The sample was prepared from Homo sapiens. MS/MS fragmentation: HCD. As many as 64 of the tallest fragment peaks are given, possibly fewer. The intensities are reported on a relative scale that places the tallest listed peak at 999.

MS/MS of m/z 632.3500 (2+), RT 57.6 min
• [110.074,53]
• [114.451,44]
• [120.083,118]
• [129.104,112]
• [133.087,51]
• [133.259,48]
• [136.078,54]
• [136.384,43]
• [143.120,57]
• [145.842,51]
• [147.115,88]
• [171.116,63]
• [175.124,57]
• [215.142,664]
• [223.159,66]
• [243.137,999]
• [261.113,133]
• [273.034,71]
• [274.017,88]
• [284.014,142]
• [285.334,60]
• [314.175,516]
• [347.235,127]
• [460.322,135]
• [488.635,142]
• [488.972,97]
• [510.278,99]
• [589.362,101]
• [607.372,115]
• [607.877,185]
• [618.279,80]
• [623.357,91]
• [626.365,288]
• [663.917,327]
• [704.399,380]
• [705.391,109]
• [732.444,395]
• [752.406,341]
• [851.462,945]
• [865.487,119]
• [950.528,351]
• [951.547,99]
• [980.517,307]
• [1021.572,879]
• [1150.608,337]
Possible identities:
#1 IEAVFEDLSLK	0.99
Modifications: none
Molecular formula: C58H94N12O19
Monoisotopic mass: 1262.6758 Da
Error: +7.6 ppm
Share of listed intensity explained: 61%
Protein's organism: Homo sapiens
Neutral mass: 1262.685 Da
Peaks accounted for:
120.083 immonium F
129.104 y1-H2O
143.120 internal-AV-CO
147.115 y1
171.116 internal-AV
215.142 a2
243.137 b2
314.175 b3
347.235 y3
460.322 y4
623.357 prec-H2O++
704.399 y6
851.462 y7
950.528 y8
1021.572 y9
1150.608 y10